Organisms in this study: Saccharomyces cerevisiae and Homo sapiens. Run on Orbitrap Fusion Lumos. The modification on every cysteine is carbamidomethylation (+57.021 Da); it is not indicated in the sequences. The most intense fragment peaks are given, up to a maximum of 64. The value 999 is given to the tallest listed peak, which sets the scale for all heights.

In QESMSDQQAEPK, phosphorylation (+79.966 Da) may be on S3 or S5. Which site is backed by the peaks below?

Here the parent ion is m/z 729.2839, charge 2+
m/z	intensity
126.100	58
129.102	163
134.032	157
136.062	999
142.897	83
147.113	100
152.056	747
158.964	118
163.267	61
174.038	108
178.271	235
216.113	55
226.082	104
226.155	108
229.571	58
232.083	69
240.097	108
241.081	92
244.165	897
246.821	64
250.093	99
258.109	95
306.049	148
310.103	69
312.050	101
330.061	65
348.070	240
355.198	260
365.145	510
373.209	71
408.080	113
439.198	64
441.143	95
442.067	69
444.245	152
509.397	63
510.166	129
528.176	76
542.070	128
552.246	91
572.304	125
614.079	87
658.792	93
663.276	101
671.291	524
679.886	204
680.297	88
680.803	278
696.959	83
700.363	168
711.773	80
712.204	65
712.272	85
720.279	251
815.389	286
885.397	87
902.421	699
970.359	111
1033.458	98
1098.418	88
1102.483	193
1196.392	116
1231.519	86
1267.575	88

S3 fits y8 at 902.421 and y9 at 1033.458; the alternative, S5, fails to. The modification is on S3: QES[+79.9663]MSDQQAEPK.

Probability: 0.99
Ion assignments: 147.113 y1, 244.165 y2, 373.209 y3, 444.245 y4, 572.304 y5, 700.363 y6, 815.389 y7, 902.421 y8, 1033.458 y9, 258.109 b2, 129.102 y1-H2O, 226.155 y2-H2O, 355.198 y3-H2O, 885.397 y8-NH3, 1102.483 y10-H3PO4, 1231.519 y11-H3PO4, 240.097 b2-H2O, 241.081 b2-NH3, 408.080 b3-NH3, 1196.392 b10-H2O, 680.297 prec-H3PO4 2+, 720.279 prec-H2O 2+